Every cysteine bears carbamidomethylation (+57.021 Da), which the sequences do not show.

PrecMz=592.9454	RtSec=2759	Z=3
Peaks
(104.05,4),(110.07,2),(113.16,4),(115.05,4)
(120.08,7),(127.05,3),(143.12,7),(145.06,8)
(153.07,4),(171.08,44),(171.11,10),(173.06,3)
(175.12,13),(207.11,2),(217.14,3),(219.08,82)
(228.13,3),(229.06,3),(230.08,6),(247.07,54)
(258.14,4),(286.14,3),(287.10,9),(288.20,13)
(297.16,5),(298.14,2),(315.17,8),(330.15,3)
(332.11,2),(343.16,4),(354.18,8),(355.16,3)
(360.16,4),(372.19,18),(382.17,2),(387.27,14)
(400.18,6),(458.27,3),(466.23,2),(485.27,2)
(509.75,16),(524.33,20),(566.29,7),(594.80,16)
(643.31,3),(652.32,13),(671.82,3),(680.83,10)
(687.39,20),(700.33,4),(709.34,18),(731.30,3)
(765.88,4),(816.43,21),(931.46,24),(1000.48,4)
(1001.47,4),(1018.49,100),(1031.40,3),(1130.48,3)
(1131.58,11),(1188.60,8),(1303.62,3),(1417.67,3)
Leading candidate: DMLGGN(deam)GISDEYHVIR, 0.99
Precursor error: -0.3 ppm
Cleavages seen: 14 of 15
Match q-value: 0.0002
From protein: Glutaryl-CoA dehydrogenase, mitochondrial (GCDH, Q92947)
Position in protein: 387-402
Measured neutral mass: 1775.814 Da
Labelled peaks:
m/z 175.12: y1 +R
m/z 288.20: y2 +I
m/z 387.27: y3 +V
m/z 524.33: y4 +H
m/z 687.39: y5 +Y
m/z 816.43: y6 +E
m/z 931.46: y7 +D
m/z 466.23: y7^2
m/z 1018.49: y8 +S
m/z 509.75: y8^2
m/z 1131.58: y9 +I
m/z 566.29: y9^2
m/z 1188.60: y10 +G
m/z 594.80: y10^2
m/z 1303.62: y11 +N(deam)
m/z 652.32: y11^2
m/z 680.83: y12^2 +G
m/z 1417.67: y13 +G
m/z 709.34: y13^2
m/z 765.88: y14^2 +L
m/z 247.07: b2 +DM
m/z 360.16: b3 +L
m/z 1000.48: y8-H2O
m/z 1001.47: y8-NH3
m/z 643.31: y11-H2O^2
m/z 671.82: y12-H2O^2
m/z 700.33: y13-H2O^2
m/z 229.06: b2-H2O
m/z 219.08: a2
m/z 115.05: int GG
m/z 143.12: int LG-CO
m/z 145.06: int GN(deam)-CO
m/z 171.11: int LG
m/z 173.06: int GN(deam)
m/z 228.13: int LGG
m/z 230.08: int GGN(deam)
m/z 258.14: int GIS
m/z 286.14: int N(deam)GI
m/z 287.10: int GGN(deam)G
m/z 332.11: int SDE
m/z 343.16: int LGGN(deam)
m/z 104.05: immonium M
m/z 110.07: immonium H

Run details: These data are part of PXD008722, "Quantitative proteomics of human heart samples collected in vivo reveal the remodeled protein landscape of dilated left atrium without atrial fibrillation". The sample originates from Homo sapiens. Recorded for this sample: material: right atrium biopsy; clinical group: mitral valve regurgitation; fraction: 3. Peptides were generated by digestion with trypsin. Recorded with HCD fragmentation (instrument: Q Exactive).